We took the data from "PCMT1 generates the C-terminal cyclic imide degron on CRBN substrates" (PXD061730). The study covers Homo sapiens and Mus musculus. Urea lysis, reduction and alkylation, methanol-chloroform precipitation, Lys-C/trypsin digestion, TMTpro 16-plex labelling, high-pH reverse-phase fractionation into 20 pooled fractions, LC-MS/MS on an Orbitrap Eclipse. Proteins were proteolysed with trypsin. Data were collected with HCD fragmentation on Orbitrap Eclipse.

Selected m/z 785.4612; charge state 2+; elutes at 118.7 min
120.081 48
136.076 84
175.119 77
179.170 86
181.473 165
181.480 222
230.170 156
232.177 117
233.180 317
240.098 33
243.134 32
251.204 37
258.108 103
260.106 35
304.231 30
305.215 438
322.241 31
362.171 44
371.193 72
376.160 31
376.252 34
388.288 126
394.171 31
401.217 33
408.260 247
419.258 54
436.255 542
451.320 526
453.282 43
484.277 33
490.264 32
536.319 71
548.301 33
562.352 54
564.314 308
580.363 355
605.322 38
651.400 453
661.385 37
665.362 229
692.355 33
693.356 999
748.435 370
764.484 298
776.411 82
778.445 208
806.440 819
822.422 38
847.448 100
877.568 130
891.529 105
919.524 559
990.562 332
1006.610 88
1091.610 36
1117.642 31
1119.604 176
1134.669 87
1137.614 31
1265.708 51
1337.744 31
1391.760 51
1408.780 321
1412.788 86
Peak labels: 451.320 [y1]; 580.363 [y2]; 651.400 [y3]; 764.484 [y4]; 877.568 [y5]; 1006.610 [y6]; 1134.669 [y7]; 436.255 [b1]; 564.314 [b2]; 693.356 [b3]; 806.440 [b4]; 919.524 [b5]; 990.562 [b6]; 1119.604 [b7]; 562.352 [y2-H2O]; 1117.642 [y7-NH3]; 408.260 [a1]; 536.319 [a2]; 665.362 [a3]; 778.445 [a4]; 891.529 [a5]; 1091.610 [a7]; 240.098 [int. QE-H2O]; 243.134 [int. EL]; 258.108 [int. QE]; 371.193 [int. QEL]; 484.277 [int. QELL]; 305.215 [whole tag]
Proposed peptide: (+304.21)-MQELLAEK(+304.21)
Confidence: confident
Other candidates: none
Mods: a TMTpro tag on the N-terminus and a TMTpro tag on K8
Elemental formula: C57[13C]14H122N12[15N]4O20S
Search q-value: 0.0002
Protein match: Pleckstrin homology domain-containing family D member 1 (Plekhd1, B2RPU2)
Precursor neutral mass: 1568.908 Da
Order not shown by the fragments: none